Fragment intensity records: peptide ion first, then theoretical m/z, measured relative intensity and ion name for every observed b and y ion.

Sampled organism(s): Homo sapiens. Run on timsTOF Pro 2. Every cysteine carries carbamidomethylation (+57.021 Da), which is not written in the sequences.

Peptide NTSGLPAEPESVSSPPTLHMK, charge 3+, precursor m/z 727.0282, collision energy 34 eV
216.098 16 b2
360.151 65 b4
412.228 49 y7^2+
415.212 46 y3
455.744 11 y8^2+
473.235 45 b5
499.260 33 y9^2+
570.288 26 b6
629.344 48 y5
641.325 49 b7
705.358 27 y13^2+
726.397 41 y6
769.880 72 y14^2+
770.368 33 b8
823.449 77 y7
853.925 100 y16^2+
910.467 12 y17^2+
910.482 31 y8
938.977 33 y18^2+
982.493 35 y19^2+
996.463 30 b10
997.514 51 y9
1083.495 54 b11
1096.582 25 y10
1183.614 4 y11
1409.709 19 y13

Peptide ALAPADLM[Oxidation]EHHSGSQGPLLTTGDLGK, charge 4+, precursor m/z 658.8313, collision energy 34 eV
256.166 14 b3
317.218 24 y3
424.255 15 b5
432.245 10 y4
489.267 19 y5
536.306 19 y11^2+
539.282 13 b6
590.314 43 y6
673.812 16 b13^2+
691.362 100 y7
784.407 12 y16^2+
804.446 21 y8
809.868 16 b16^2+
858.394 13 b17^2+
914.936 12 b18^2+
917.458 23 y18^2+
917.530 10 y9
971.478 11 b19^2+
990.976 14 y19^2+
1047.518 9 y20^2+
1071.604 14 y11
1105.031 12 y21^2+
1343.717 12 y14
1430.749 14 y15

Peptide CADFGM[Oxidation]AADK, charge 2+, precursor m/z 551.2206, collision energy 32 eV
333.177 40 y3
347.102 54 b3
404.214 44 y4
494.170 33 b4
551.249 72 y5
608.271 40 y6
698.227 29 b6
755.339 78 y7
769.264 34 b7
840.302 41 b8
870.366 100 y8
941.403 40 y9

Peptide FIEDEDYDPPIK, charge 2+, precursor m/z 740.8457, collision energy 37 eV
261.160 73 b2
390.202 59 b3
454.302 100 y4
569.329 70 y5
634.272 93 b5
732.393 93 y6
847.420 89 y7
1027.389 69 b8
1091.489 39 y9
1220.532 33 y10
1221.495 48 b10

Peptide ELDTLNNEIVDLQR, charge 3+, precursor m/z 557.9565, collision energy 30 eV
303.178 17 y2
315.682 31 y5^2+
358.161 26 b3
416.262 45 y3
459.209 21 b4
531.289 35 y4
572.293 25 b5
630.357 100 y5
686.336 12 b6
743.441 28 y6
800.378 19 b7
872.484 19 y7
929.421 11 b8
1042.505 26 b9
1100.569 8 y9

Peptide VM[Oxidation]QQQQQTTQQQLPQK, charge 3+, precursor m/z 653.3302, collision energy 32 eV
275.171 100 y2
372.224 57 y3
375.170 63 b3
435.246 68 y7^2+
485.308 76 y4
503.228 73 b4
600.323 72 y10^2+
613.367 51 y5
631.287 26 b5
741.425 43 y6
759.345 41 b6
869.484 58 y7
887.404 32 b7
970.532 70 y8
1071.579 38 y9

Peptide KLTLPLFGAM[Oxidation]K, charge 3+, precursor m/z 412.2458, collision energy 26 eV
294.148 93 y2
365.185 74 y3
422.207 74 y4
456.318 100 b4
553.371 86 b5
569.275 76 y5
666.455 69 b6
779.412 59 y7

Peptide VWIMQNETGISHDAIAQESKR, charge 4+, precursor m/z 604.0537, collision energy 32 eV
286.155 57 b2
390.246 43 y3
399.239 45 b3
509.270 92 y9^2+
519.289 48 y4
647.347 52 y5
658.338 40 b5
677.857 82 y12^2+
706.368 60 y13^2+
718.384 32 y6
756.892 100 y14^2+
772.381 33 b6
821.413 15 y15^2+
831.468 43 y7
878.435 58 y16^2+
902.505 19 y8
942.464 79 y17^2+
947.959 26 b17^2+
1007.984 58 y18^2+
1017.532 60 y9
1241.623 43 y11

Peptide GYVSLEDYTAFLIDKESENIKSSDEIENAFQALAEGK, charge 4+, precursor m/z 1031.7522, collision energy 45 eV
320.160 100 b3
333.177 92 y3
407.193 67 b4
517.298 54 y5
520.277 54 b5
588.335 51 y6
649.319 39 b6
716.394 65 y7
764.346 12 b7
854.905 26 y16^2+
863.462 50 y8
1032.516 64 y19^2+
1048.542 48 y10
1177.585 28 y11
1205.074 10 y22^2+
1269.122 14 y23^2+
1419.711 40 y13

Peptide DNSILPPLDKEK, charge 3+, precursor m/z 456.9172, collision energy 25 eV
230.077 45 b2
276.155 20 y2
413.737 100 y7^2+
430.193 29 b4
470.279 56 y8^2+
519.277 30 y4
526.821 12 y9^2+
570.337 38 y10^2+
632.361 31 y5
729.414 65 y6
826.467 21 y7
939.551 29 y8

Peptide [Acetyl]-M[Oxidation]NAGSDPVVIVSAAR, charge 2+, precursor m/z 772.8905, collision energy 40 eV
304.096 100 b2
375.133 84 b3
404.225 90 y4
432.155 76 b4
503.294 58 y5
519.187 25 b5
616.378 82 y6
634.214 74 b6
715.446 53 y7
731.266 43 b7
814.515 81 y8
911.567 65 y9
929.403 51 b9
1026.594 72 y10
1113.626 26 y11
1141.556 40 b11
1170.648 92 y12

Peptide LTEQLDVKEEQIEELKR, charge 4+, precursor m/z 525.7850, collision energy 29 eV
303.214 57 y2
472.240 58 b4
545.341 100 y4
587.309 58 y9^2+
651.357 88 y10^2+
674.383 13 y5
700.891 49 y11^2+
758.404 71 y12^2+
787.467 58 y6
799.420 22 b7
814.946 74 y13^2+
878.976 68 y14^2+
915.526 35 y7
943.497 84 y15^2+
1044.568 58 y8
1301.706 48 y10

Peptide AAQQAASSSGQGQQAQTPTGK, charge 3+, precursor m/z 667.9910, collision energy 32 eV
402.235 55 y4
415.722 100 y8^2+
470.236 43 b5
541.273 52 b6
631.341 42 y6
702.378 41 y7
731.350 72 y15^2+
859.390 65 b10
1499.683 29 b16

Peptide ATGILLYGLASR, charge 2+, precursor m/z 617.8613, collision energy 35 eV
230.114 33 b3
333.188 43 y3
343.198 53 b4
456.282 29 b5
503.294 74 y5
569.366 28 b6
666.357 77 y6
732.429 16 b7
779.441 100 y7
892.525 66 y8
902.535 6 b9
1005.609 26 y9
1062.631 16 y10